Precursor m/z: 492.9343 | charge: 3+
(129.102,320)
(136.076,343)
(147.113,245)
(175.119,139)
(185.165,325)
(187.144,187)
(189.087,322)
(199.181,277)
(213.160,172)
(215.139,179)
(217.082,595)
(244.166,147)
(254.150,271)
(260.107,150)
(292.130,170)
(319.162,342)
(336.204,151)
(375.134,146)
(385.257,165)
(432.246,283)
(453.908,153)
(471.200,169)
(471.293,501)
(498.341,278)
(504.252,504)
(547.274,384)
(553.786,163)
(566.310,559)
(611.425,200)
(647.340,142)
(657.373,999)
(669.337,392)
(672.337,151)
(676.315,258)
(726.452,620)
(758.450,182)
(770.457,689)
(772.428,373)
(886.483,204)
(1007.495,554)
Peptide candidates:
* VGTLVPTHGFSSFK: 0.90
Modifications: none
Precursor mass error: +2.6 ppm
Intensity explained: 16%
Backbone bonds with an ion: 4 of 13
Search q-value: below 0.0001
Observed mass: 1475.781 Da
Marked peaks: 147.113 is y1; 672.337 is y6; 1007.495 is y9; 504.252 is y9 2+; 553.786 is y10 2+; 129.102 is a2
Looks chimeric with: VC(cam)DIILPR, charge 2, m/z 493.28; its peaks: 175.119 is y1; 260.107 is b2; 375.134 is b3; 385.257 is y3; 498.341 is y4; 611.425 is y5; 726.452 is y6; 886.483 is y7

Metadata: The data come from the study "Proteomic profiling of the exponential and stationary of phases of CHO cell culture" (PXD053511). This one is from Cricetulus griseus. Experimental condition: strain: CHO-K1GS (non-antibody producing); material: cell pellet; medium: CD FortiCHO with 4 mM L-glutamine; treatment: cycloheximide before harvest; dose: 100 µg/ml for 5 min; time: 96 h (exponential phase). The proteins underwent trypsin digestion. The instrument in this experiment was Orbitrap Eclipse; ions were fragmented by HCD.